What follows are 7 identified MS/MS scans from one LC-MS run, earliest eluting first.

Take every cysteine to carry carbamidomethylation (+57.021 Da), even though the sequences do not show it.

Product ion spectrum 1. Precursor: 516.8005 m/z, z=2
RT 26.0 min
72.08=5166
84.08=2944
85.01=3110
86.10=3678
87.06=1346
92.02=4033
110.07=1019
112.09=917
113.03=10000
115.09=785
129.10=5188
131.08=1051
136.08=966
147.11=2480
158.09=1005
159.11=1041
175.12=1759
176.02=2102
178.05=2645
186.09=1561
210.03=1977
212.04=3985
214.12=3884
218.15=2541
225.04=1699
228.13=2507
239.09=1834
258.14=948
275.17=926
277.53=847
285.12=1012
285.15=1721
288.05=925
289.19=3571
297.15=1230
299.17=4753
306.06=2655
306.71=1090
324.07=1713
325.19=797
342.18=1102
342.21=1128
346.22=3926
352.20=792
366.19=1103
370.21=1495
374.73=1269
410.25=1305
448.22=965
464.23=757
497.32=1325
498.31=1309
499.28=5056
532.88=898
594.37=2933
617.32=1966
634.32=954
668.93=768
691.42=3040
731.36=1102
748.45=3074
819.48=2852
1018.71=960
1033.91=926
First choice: VNAGPPPPKR
How sure: 0.99
Assignments:
72.08=5166 "imm. V"
84.08=2944 "imm. K-17"
85.01=3110 "?"
86.10=3678 "?"
87.06=1346 "imm. N"
92.02=4033 "?"
110.07=1019 "?"
112.09=917 "imm. R-17"
113.03=10000 "?"
115.09=785 "?"
129.10=5188 "?"
131.08=1051 "?"
136.08=966 "?"
147.11=2480 "?"
158.09=1005 "y1-17"
159.11=1041 "?"
175.12=1759 "y1"
176.02=2102 "?"
178.05=2645 "?"
186.09=1561 "?"
210.03=1977 "?"
212.04=3985 "?"
214.12=3884 "b2"
218.15=2541 "?"
225.04=1699 "?"
228.13=2507 "?"
239.09=1834 "?"
258.14=948 "?"
275.17=926 "?"
277.53=847 "?"
285.12=1012 "?"
285.15=1721 "b3"
288.05=925 "?"
289.19=3571 "?"
297.15=1230 "?"
299.17=4753 "?"
306.06=2655 "?"
306.71=1090 "?"
324.07=1713 "?"
325.19=797 "?"
342.18=1102 "b4"
342.21=1128 "?"
346.22=3926 "y6^2"
352.20=792 "?"
366.19=1103 "?"
370.21=1495 "?"
374.73=1269 "y7^2"
410.25=1305 "y8^2"
448.22=965 "?"
464.23=757 "?"
497.32=1325 "y4"
498.31=1309 "?"
499.28=5056 "?"
532.88=898 "?"
594.37=2933 "y5"
617.32=1966 "?"
634.32=954 "?"
668.93=768 "?"
691.42=3040 "y6"
731.36=1102 "?"
748.45=3074 "y7"
819.48=2852 "y8"
1018.71=960 "?"
1033.91=926 "?"

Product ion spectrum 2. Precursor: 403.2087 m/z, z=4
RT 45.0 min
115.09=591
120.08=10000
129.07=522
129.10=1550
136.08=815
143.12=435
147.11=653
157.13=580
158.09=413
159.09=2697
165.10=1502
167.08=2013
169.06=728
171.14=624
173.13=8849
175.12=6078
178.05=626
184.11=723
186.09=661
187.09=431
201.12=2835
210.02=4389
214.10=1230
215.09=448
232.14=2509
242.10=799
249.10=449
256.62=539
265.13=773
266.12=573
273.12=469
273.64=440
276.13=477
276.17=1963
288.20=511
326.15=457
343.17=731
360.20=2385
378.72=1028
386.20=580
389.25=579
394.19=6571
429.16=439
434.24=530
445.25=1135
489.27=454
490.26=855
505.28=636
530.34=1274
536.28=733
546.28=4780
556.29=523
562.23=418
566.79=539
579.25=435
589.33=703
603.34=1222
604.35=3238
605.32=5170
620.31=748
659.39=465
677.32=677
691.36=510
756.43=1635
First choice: FQGQQHQPEQVRK
How sure: 0.90
Assignments:
115.09=591 "?"
120.08=10000 "imm. F"
129.07=522 "?"
129.10=1550 "y1-18"
136.08=815 "?"
143.12=435 "?"
147.11=653 "y1"
157.13=580 "?"
158.09=413 "?"
159.09=2697 "?"
165.10=1502 "?"
167.08=2013 "?"
169.06=728 "?"
171.14=624 "?"
173.13=8849 "?"
175.12=6078 "?"
178.05=626 "?"
184.11=723 "?"
186.09=661 "?"
187.09=431 "?"
201.12=2835 "?"
210.02=4389 "?"
214.10=1230 "?"
215.09=448 "?"
232.14=2509 "?"
242.10=799 "?"
249.10=449 "?"
256.62=539 "?"
265.13=773 "?"
266.12=573 "?"
273.12=469 "?"
273.64=440 "?"
276.13=477 "b2"
276.17=1963 "?"
288.20=511 "?"
326.15=457 "?"
343.17=731 "?"
360.20=2385 "?"
378.72=1028 "y6^2"
386.20=580 "?"
389.25=579 "?"
394.19=6571 "?"
429.16=439 "?"
434.24=530 "y7-17^2"
445.25=1135 "?"
489.27=454 "?"
490.26=855 "?"
505.28=636 "?"
530.34=1274 "y4"
536.28=733 "?"
546.28=4780 "?"
556.29=523 "?"
562.23=418 "?"
566.79=539 "y9-17^2"
579.25=435 "?"
589.33=703 "?"
603.34=1222 "?"
604.35=3238 "?"
605.32=5170 "?"
620.31=748 "?"
659.39=465 "?"
677.32=677 "?"
691.36=510 "?"
756.43=1635 "y6"

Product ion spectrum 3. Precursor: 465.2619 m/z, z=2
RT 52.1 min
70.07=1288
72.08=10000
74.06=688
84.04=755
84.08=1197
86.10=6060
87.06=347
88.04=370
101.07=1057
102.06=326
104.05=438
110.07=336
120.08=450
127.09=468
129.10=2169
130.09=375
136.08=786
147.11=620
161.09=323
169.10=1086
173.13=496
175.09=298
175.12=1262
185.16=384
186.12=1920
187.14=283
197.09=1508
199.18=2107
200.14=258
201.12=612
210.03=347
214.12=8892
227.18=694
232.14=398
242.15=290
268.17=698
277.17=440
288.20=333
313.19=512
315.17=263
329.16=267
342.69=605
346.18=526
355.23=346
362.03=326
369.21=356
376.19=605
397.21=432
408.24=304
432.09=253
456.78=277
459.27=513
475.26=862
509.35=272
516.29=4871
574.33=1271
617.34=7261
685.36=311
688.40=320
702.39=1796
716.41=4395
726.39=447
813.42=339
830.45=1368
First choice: VNVTGLNGR
How sure: 0.99
Assignments:
70.07=1288 "?"
72.08=10000 "imm. V"
74.06=688 "imm. T"
84.04=755 "?"
84.08=1197 "?"
86.10=6060 "imm. L/I"
87.06=347 "imm. N"
88.04=370 "?"
101.07=1057 "?"
102.06=326 "?"
104.05=438 "?"
110.07=336 "?"
120.08=450 "?"
127.09=468 "?"
129.10=2169 "?"
130.09=375 "?"
136.08=786 "?"
147.11=620 "?"
161.09=323 "?"
169.10=1086 "?"
173.13=496 "VT-28 internal"
175.09=298 "?"
175.12=1262 "y1"
185.16=384 "?"
186.12=1920 "a2"
187.14=283 "?"
197.09=1508 "b2-17"
199.18=2107 "?"
200.14=258 "?"
201.12=612 "VT internal"
210.03=347 "?"
214.12=8892 "b2"
227.18=694 "?"
232.14=398 "y2"
242.15=290 "?"
268.17=698 "?"
277.17=440 "?"
288.20=333 "?"
313.19=512 "b3"
315.17=263 "NVT internal"
329.16=267 "y3-17"
342.69=605 "?"
346.18=526 "y3"
355.23=346 "?"
362.03=326 "?"
369.21=356 "?"
376.19=605 "?"
397.21=432 "b4-17"
408.24=304 "?"
432.09=253 "?"
456.78=277 "?"
459.27=513 "y4"
475.26=862 "?"
509.35=272 "?"
516.29=4871 "y5"
574.33=1271 "?"
617.34=7261 "y6"
685.36=311 "?"
688.40=320 "?"
702.39=1796 "?"
716.41=4395 "y7"
726.39=447 "?"
813.42=339 "y8-17"
830.45=1368 "y8"
Probable second peptide in the scan: IIQVVSNR (2+, m/z 464.78): b2 227.18, b3 355.23, y3 376.19, y4 475.26, y5 574.33, y6 702.39

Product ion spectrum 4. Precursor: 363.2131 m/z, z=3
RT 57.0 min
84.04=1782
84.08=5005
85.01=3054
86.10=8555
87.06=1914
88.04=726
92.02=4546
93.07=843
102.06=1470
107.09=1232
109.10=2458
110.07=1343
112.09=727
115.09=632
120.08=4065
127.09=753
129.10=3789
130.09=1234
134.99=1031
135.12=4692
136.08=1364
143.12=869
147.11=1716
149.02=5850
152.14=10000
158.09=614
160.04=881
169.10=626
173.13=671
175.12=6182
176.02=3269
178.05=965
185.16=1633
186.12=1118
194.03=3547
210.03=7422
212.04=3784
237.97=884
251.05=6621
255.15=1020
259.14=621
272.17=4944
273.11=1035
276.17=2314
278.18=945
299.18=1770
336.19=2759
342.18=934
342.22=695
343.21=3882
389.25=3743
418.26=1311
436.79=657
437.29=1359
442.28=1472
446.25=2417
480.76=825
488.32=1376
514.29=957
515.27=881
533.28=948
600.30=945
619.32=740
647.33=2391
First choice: GRKEEVITR
How sure: 0.98
Assignments:
84.04=1782 "imm. E-18"
84.08=5005 "imm. K-17"
85.01=3054 "?"
86.10=8555 "imm. L/I"
87.06=1914 "?"
88.04=726 "?"
92.02=4546 "?"
93.07=843 "?"
102.06=1470 "imm. E"
107.09=1232 "?"
109.10=2458 "?"
110.07=1343 "?"
112.09=727 "imm. R-17"
115.09=632 "?"
120.08=4065 "?"
127.09=753 "?"
129.10=3789 "?"
130.09=1234 "?"
134.99=1031 "?"
135.12=4692 "?"
136.08=1364 "?"
143.12=869 "?"
147.11=1716 "?"
149.02=5850 "?"
152.14=10000 "?"
158.09=614 "y1-17"
160.04=881 "?"
169.10=626 "?"
173.13=671 "?"
175.12=6182 "y1"
176.02=3269 "?"
178.05=965 "?"
185.16=1633 "?"
186.12=1118 "y3-18^2"
194.03=3547 "?"
210.03=7422 "?"
212.04=3784 "?"
237.97=884 "?"
251.05=6621 "?"
255.15=1020 "?"
259.14=621 "y2-17"
272.17=4944 "?"
273.11=1035 "?"
276.17=2314 "y2"
278.18=945 "?"
299.18=1770 "?"
336.19=2759 "?"
342.18=934 "?"
342.22=695 "b3"
343.21=3882 "?"
389.25=3743 "y3"
418.26=1311 "?"
436.79=657 "?"
437.29=1359 "?"
442.28=1472 "?"
446.25=2417 "?"
480.76=825 "?"
488.32=1376 "y4"
514.29=957 "?"
515.27=881 "?"
533.28=948 "?"
600.30=945 "b5"
619.32=740 "?"
647.33=2391 "?"

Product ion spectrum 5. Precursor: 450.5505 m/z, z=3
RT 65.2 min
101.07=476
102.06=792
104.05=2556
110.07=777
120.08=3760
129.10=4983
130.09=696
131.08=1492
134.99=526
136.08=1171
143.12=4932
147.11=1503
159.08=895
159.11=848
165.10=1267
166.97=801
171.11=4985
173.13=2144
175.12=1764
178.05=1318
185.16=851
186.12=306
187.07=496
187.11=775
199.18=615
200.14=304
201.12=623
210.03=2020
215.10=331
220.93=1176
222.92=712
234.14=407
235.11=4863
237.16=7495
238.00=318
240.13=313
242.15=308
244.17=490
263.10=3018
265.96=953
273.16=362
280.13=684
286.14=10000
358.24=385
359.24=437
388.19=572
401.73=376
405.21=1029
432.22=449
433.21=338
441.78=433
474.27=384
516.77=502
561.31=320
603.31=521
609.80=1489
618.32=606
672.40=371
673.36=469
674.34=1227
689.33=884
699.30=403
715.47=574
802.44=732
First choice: MGETEKAEDALR
How sure: 0.90
Assignments:
101.07=476 "?"
102.06=792 "imm. E"
104.05=2556 "imm. M"
110.07=777 "?"
120.08=3760 "?"
129.10=4983 "?"
130.09=696 "?"
131.08=1492 "?"
134.99=526 "?"
136.08=1171 "?"
143.12=4932 "?"
147.11=1503 "?"
159.08=895 "?"
159.11=848 "?"
165.10=1267 "?"
166.97=801 "?"
171.11=4985 "?"
173.13=2144 "?"
175.12=1764 "y1"
178.05=1318 "?"
185.16=851 "?"
186.12=306 "?"
187.07=496 "?"
187.11=775 "?"
199.18=615 "?"
200.14=304 "?"
201.12=623 "?"
210.03=2020 "?"
215.10=331 "?"
220.93=1176 "?"
222.92=712 "?"
234.14=407 "?"
235.11=4863 "?"
237.16=7495 "?"
238.00=318 "?"
240.13=313 "?"
242.15=308 "?"
244.17=490 "?"
263.10=3018 "?"
265.96=953 "?"
273.16=362 "?"
280.13=684 "?"
286.14=10000 "?"
358.24=385 "?"
359.24=437 "y3"
388.19=572 "?"
401.73=376 "y7^2"
405.21=1029 "?"
432.22=449 "?"
433.21=338 "?"
441.78=433 "?"
474.27=384 "y4"
516.77=502 "y9^2"
561.31=320 "?"
603.31=521 "y5"
609.80=1489 "y11^2"
618.32=606 "?"
672.40=371 "?"
673.36=469 "?"
674.34=1227 "y6"
689.33=884 "?"
699.30=403 "?"
715.47=574 "?"
802.44=732 "y7"

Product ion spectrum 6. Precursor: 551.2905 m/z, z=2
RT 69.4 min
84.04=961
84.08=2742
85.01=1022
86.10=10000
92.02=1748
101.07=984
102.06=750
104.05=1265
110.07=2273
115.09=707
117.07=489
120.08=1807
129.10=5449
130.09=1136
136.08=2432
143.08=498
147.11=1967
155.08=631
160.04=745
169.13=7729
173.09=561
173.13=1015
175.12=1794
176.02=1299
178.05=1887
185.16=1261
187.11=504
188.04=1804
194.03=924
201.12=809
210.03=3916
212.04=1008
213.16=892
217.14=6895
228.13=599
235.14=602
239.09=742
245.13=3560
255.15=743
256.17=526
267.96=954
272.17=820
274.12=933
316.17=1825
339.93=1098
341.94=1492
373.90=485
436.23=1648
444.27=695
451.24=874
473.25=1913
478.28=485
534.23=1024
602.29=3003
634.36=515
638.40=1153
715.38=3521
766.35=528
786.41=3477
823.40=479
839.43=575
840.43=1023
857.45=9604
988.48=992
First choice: LMAALENSPR
How sure: 0.99
Assignments:
84.04=961 "imm. E-18"
84.08=2742 "?"
85.01=1022 "?"
86.10=10000 "imm. L/I"
92.02=1748 "?"
101.07=984 "?"
102.06=750 "imm. E"
104.05=1265 "imm. M"
110.07=2273 "?"
115.09=707 "AA-28 internal"
117.07=489 "?"
120.08=1807 "?"
129.10=5449 "?"
130.09=1136 "?"
136.08=2432 "?"
143.08=498 "AA internal"
147.11=1967 "?"
155.08=631 "?"
160.04=745 "?"
169.13=7729 "?"
173.09=561 "?"
173.13=1015 "?"
175.12=1794 "y1"
176.02=1299 "?"
178.05=1887 "?"
185.16=1261 "?"
187.11=504 "?"
188.04=1804 "?"
194.03=924 "?"
201.12=809 "?"
210.03=3916 "?"
212.04=1008 "?"
213.16=892 "?"
217.14=6895 "a2"
228.13=599 "?"
235.14=602 "?"
239.09=742 "?"
245.13=3560 "b2"
255.15=743 "y2-17"
256.17=526 "AAL internal"
267.96=954 "?"
272.17=820 "y2"
274.12=933 "MAA internal"
316.17=1825 "b3"
339.93=1098 "?"
341.94=1492 "?"
373.90=485 "?"
436.23=1648 "?"
444.27=695 "?"
451.24=874 "?"
473.25=1913 "y4"
478.28=485 "?"
534.23=1024 "?"
602.29=3003 "y5"
634.36=515 "?"
638.40=1153 "?"
715.38=3521 "y6"
766.35=528 "?"
786.41=3477 "y7"
823.40=479 "?"
839.43=575 "y8-18"
840.43=1023 "y8-17"
857.45=9604 "y8"
988.48=992 "y9"

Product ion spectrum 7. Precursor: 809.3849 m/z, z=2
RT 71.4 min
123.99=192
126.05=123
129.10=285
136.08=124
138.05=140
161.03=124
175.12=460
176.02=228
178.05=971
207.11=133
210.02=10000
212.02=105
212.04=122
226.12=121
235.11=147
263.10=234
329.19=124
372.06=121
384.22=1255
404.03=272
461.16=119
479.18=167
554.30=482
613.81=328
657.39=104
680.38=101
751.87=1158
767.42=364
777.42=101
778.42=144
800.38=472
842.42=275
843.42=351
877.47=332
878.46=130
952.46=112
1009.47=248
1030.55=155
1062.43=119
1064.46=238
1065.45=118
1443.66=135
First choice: DFESLGSDGRPGPQR
How sure: 0.99
Assignments:
123.99=192 "?"
126.05=123 "?"
129.10=285 "?"
136.08=124 "?"
138.05=140 "?"
161.03=124 "?"
175.12=460 "y1"
176.02=228 "?"
178.05=971 "?"
207.11=133 "?"
210.02=10000 "?"
212.02=105 "?"
212.04=122 "?"
226.12=121 "?"
235.11=147 "a2"
263.10=234 "b2"
329.19=124 "?"
372.06=121 "?"
384.22=1255 "y7^2"
404.03=272 "?"
461.16=119 "b4-18"
479.18=167 "b4"
554.30=482 "y5"
613.81=328 "y12^2"
657.39=104 "?"
680.38=101 "?"
751.87=1158 "y14^2"
767.42=364 "y7"
777.42=101 "?"
778.42=144 "?"
800.38=472 "p-18^2"
842.42=275 "?"
843.42=351 "?"
877.47=332 "?"
878.46=130 "?"
952.46=112 "y9-17"
1009.47=248 "y10-17"
1030.55=155 "?"
1062.43=119 "?"
1064.46=238 "b10"
1065.45=118 "?"
1443.66=135 "?"

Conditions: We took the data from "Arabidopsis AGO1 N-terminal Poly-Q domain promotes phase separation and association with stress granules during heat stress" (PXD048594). Species sampled: Arabidopsis thaliana. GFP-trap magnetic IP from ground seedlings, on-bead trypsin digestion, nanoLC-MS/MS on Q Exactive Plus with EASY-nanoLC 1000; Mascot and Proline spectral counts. Recorded for this sample: material: seedlings, GFP immunoprecipitate. The digestion used trypsin. MS used: Q Exactive Plus.